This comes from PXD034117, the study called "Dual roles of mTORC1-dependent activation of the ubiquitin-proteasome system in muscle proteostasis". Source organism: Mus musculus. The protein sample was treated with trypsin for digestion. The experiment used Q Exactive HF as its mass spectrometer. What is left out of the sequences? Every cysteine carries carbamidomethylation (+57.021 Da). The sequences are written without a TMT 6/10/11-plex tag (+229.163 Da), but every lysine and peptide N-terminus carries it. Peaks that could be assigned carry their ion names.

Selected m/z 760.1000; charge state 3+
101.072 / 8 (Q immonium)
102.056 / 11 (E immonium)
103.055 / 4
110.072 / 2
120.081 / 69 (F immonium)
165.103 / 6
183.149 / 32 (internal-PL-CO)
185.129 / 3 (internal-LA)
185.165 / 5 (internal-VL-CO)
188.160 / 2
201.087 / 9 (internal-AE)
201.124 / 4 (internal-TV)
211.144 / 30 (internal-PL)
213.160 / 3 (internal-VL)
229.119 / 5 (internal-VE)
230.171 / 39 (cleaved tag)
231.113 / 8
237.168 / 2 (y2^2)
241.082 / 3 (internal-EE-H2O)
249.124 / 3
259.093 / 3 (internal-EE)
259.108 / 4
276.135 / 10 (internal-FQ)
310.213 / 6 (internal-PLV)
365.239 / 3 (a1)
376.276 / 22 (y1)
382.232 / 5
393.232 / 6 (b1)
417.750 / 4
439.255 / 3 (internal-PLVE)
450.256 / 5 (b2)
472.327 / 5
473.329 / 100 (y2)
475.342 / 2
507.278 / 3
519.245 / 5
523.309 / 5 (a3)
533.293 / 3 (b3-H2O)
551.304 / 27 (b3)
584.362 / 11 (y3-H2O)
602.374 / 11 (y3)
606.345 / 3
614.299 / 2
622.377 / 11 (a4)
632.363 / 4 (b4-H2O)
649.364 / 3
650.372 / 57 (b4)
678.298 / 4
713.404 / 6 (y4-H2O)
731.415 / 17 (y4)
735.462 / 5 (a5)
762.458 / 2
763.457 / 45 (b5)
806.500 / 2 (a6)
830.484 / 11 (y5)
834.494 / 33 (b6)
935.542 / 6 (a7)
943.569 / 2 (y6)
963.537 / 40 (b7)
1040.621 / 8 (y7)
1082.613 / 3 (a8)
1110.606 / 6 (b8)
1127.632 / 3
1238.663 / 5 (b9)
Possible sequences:
#1 YGTVLAEFQPLVEEPK - 99%
Mods: only the fixed ones; Monoisotopic mass: 2277.2662 Da; Precursor error: +5.2 ppm; Backbone bonds with an ion: 15 of 15; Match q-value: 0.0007; Organism: Mus musculus